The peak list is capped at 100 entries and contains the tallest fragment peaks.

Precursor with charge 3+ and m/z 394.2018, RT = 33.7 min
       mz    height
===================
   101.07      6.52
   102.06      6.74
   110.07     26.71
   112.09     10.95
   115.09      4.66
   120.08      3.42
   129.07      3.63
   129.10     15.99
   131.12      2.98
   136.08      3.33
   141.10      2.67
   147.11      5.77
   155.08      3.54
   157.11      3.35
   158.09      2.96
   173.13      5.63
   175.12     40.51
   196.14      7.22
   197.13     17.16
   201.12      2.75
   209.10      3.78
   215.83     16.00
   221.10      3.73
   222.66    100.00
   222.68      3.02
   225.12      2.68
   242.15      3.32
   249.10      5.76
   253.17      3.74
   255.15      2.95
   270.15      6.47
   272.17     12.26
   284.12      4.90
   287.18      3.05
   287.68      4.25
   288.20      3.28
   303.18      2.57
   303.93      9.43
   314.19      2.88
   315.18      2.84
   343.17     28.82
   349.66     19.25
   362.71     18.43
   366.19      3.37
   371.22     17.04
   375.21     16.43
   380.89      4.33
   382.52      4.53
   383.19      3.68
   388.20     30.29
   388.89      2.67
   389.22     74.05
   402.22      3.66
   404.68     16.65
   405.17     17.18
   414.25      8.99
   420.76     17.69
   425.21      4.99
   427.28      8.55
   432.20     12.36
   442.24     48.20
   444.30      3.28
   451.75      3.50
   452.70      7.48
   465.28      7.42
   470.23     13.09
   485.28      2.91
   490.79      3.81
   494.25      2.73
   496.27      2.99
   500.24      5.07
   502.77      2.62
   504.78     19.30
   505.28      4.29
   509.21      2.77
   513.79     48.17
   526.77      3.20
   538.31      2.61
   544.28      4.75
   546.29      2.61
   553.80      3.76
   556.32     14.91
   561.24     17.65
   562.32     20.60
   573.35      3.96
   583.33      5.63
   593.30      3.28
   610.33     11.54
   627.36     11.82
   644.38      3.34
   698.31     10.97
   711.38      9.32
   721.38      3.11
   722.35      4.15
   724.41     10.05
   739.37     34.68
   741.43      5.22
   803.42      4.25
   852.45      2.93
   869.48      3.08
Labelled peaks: 101.07 a1 | 102.06 imm. E | 110.07 imm. H | 112.09 imm. R-NH3 | 157.11 y1-H2O | 158.09 y1-NH3 | 175.12 y1 | 225.12 b2-NH3 | 242.15 b2 | 255.15 y2-NH3 | 272.17 y2 | 349.66 y5^2+ | 366.19 b6-H2O^2+ | 388.20 p-H2O^3+ | 404.68 y6-H2O^2+ | 405.17 y6-NH3^2+ | 432.20 y3 | 465.28 b4-H2O | 470.23 y7^2+ | 526.77 y8^2+ | 561.24 y4 | 698.31 y5
Match: QLLQHEC[Carbamidomethyl]PR 99%
PTMs: carbamidomethylation on C7
Bonds covered: 7 of 8
Source protein: E3 ubiquitin-protein ligase ZNF598 (Znf598, Q80YR4)
Position in protein: 111-119
Precursor neutral mass: 1179.584 Da

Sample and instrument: The origin of the sample is Mus musculus. The sample: genotype: wild type; health: healthy. Peptides were produced with trypsin as the protease. How were the spectra acquired? On Q Exactive HF-X, using HCD.